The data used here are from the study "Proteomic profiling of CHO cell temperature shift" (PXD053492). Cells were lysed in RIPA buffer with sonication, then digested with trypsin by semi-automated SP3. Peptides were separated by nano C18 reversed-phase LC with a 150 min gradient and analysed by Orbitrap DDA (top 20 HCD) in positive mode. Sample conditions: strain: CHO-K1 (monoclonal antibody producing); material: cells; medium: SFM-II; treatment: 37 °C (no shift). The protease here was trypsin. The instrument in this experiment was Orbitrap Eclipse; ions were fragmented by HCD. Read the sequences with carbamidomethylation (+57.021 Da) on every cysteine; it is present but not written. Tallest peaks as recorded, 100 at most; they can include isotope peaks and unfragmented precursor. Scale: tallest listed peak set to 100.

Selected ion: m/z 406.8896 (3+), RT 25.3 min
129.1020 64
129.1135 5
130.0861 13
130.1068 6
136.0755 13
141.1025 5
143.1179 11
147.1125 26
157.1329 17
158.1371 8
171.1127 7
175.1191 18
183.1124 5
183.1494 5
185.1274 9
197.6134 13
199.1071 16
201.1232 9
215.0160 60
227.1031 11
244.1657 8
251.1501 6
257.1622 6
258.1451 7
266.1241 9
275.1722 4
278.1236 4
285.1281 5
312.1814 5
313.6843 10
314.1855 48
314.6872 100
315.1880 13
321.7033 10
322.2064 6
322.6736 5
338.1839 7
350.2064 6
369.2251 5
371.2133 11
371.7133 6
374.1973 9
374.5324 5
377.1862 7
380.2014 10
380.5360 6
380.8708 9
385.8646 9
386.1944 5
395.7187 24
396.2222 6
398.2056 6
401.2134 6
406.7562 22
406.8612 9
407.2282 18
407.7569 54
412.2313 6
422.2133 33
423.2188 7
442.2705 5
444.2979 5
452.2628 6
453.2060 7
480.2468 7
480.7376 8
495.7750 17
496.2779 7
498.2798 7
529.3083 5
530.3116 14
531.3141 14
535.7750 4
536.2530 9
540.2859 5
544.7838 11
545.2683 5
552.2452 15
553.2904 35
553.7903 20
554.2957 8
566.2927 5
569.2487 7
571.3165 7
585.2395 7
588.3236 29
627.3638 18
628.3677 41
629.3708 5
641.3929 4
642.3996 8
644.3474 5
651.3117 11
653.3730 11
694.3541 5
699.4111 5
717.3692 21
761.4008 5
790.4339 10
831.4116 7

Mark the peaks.
147.11,y1 +K
275.17,y2 +Q
412.23,y3 +H
540.29,y4 +Q
653.37,y5 +L
790.43,y6 +H
395.72,y6^2
452.26,y7^2 +L
495.78,y8^2 +S
553.29,y9^2 +D
566.29,b5
129.10,y1-H2O
130.09,y1-NH3
257.16,y2-H2O
258.15,y2-NH3
544.78,y9-NH3^2
201.12,a2
401.21,prec-NH3^3
130.11,y1-H2O 13C
396.22,y6^2 13C
496.28,y8^2 13C
553.79,y9^2 13C
554.30,y9^2 13C2

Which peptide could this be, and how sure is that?
1) LDSLHLQHQK, 0.99

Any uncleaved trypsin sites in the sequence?
Zero missed sites.